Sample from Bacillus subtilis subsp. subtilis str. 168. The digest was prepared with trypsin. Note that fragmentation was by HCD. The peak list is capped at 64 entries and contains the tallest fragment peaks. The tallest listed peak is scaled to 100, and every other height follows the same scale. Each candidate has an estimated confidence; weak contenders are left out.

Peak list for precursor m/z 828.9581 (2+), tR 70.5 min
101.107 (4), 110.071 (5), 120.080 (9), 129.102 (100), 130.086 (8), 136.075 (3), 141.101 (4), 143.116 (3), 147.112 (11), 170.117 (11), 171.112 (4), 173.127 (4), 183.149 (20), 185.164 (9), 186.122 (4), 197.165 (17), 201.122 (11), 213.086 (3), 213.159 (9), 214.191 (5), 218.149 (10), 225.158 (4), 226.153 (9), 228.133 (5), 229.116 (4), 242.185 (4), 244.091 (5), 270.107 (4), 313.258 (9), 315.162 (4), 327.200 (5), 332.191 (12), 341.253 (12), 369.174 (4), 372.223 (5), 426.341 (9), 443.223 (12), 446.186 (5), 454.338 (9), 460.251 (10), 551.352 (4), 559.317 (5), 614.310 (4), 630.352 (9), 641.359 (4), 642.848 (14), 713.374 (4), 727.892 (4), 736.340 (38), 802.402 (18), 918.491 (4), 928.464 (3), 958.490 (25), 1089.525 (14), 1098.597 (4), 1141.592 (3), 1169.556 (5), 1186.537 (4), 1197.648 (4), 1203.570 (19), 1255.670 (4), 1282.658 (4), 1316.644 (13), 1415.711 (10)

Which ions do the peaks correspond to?
147.112 -> y1+ +K | 218.149 -> y2+ +A | 332.191 -> y3+ +N | 460.251 -> y4+ +Q | 559.317 -> y5+ +V | 630.352 -> y6+ +A | 802.402 -> y8+ +GD | 958.490 -> y10+ +GV | 1089.525 -> y11+ +M | 1203.570 -> y12+ +N | 1316.644 -> y13+ +I | 1415.711 -> y14+ +V | 242.185 -> b2+ +KI | 341.253 -> b3+ +V | 454.338 -> b4+ +I | 1098.597 -> b11+ | 1197.648 -> b12+ +V | 129.102 -> y1-H2O+ | 130.086 -> y1-NH3+ | 201.122 -> y2-NH3+ | 315.162 -> y3-NH3+ | 443.223 -> y4-NH3+ | 1186.537 -> y12-NH3+ | 225.158 -> b2-NH3+ | 551.352 -> b5-NH3+ | 101.107 -> a1+ | 214.191 -> a2+ | 313.258 -> a3+ | 426.341 -> a4+ | 143.116 -> AV-CO internal | 171.112 -> AV internal | 185.164 -> IV-CO internal | 213.159 -> IV internal | 228.133 -> IN internal | 244.091 -> GDA internal | 327.200 -> VIN internal

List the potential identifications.
KIVINMGVGDAVQNAK, probability 0.99

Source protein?
Large ribosomal subunit protein uL5 (rplE, P12877), residues 33 to 48.

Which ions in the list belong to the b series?
b2, b3, b4, b11 and b12.

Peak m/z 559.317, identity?
The peak at m/z 559.317 is the ion y5+, which here means the last 5 residues (VQNAK), charge 1+.

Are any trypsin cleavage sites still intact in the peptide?
The enzyme failed to cut after K1, giving a count of 1.